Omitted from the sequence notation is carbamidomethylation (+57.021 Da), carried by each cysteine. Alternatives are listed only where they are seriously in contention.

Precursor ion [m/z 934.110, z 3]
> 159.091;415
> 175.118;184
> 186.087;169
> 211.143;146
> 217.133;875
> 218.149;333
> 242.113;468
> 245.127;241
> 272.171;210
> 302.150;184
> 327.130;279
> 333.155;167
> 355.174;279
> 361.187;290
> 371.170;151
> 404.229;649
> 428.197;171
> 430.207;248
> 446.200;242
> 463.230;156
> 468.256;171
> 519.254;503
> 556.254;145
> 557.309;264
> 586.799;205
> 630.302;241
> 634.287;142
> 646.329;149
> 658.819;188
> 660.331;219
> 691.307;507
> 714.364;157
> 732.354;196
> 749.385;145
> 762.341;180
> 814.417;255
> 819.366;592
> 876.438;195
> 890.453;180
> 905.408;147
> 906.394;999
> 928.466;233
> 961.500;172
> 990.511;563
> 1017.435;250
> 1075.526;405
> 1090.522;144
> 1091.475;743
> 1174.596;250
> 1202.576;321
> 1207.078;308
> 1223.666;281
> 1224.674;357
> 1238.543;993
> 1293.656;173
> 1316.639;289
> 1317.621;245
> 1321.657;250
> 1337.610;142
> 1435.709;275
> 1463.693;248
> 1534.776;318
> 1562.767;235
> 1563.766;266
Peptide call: SGPFGQLFRPDNFVFGQSGAGN(+0.98)N(+0.98)WAK
Confidence: about even, 50%
Could also be: SGPFGQIFRPDNFVFGQSGAGN(+0.98)N(+0.98)WAK (about even, 50%)
Precursor neutral mass: 2799.308 Da
Fragment annotation, assuming the first:
  159.091 immonium W
  186.087 GQ internal
  217.133 PF-CO internal
  218.149 y2
  242.113 b3
  245.127 PF internal
  302.150 GPF internal
  327.130 PDN internal
  333.155 FGQ internal
  361.187 NFV internal
  371.170 b4-H2O
  404.229 y3
  428.197 b5-H2O
  430.207 PFGQ internal
  446.200 b5
  519.254 y4
  556.254 b6-H2O
  634.287 y5
  658.819 b12 2+
  691.307 y6
  732.354 b13 2+
  762.341 y7
  819.366 y8
  906.394 y9
  990.511 b9
  1017.435 y10-NH3
  1091.475 y11
  1174.596 a11
  1202.576 b11
  1238.543 y12
  1316.639 b12
  1337.610 y13
  1435.709 a13
  1463.693 b13
  1534.776 a14
  1562.767 b14
  1563.766 b14 isotope

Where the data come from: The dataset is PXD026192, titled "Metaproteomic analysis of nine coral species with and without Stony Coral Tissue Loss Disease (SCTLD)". Proteolytic enzyme: trypsin. Measured on Orbitrap Fusion Lumos.